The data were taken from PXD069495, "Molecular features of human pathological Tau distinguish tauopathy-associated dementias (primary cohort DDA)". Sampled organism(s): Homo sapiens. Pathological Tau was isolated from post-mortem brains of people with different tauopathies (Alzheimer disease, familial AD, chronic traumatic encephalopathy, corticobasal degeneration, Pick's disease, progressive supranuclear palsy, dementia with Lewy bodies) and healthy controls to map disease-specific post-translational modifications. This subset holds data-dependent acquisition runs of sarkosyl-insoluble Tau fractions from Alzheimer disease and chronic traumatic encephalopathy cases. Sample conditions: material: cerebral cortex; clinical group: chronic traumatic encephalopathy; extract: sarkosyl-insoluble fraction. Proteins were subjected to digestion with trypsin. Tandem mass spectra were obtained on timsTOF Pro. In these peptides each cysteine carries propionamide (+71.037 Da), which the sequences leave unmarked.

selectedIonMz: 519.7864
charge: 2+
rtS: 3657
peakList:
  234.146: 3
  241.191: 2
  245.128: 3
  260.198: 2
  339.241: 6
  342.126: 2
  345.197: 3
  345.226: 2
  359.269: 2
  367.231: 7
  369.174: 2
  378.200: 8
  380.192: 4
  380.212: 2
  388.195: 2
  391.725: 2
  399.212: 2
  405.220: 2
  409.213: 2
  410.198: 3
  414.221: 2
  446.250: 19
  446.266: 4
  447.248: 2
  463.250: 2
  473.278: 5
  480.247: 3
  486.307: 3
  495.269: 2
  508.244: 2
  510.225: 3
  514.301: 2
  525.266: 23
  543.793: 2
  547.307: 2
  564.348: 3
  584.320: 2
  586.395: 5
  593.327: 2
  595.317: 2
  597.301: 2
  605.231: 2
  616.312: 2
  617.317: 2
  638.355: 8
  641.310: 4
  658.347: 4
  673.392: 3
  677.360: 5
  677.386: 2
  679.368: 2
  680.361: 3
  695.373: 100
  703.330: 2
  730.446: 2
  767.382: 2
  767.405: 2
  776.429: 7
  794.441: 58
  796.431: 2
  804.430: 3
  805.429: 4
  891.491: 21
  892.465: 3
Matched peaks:
y2 +SK 234.146
y4 +SG 378.200
y5 +F 525.266
y6 +L 638.355
y7 +G 695.373
y8 +V 794.441
y9 +P 891.491
y9(2+) 446.250
b2 +FP 245.128
b5 +VGL 514.301
b8 +FSG 805.429
b9 +S 892.465
y5-17 508.244
y7-18 677.360
y8-18 776.429
a5 486.307
internal-PVGL 367.231
Sequence: FPVGLFSGSK (firm, 99%)
PTMs: none | Elemental formula: C50H75N11O13 | Calculated monoisotopic mass: 1037.5546 Da | Intensity explained: 69% | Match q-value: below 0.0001 | Organism: Homo sapiens | Measured neutral mass: 1037.558 Da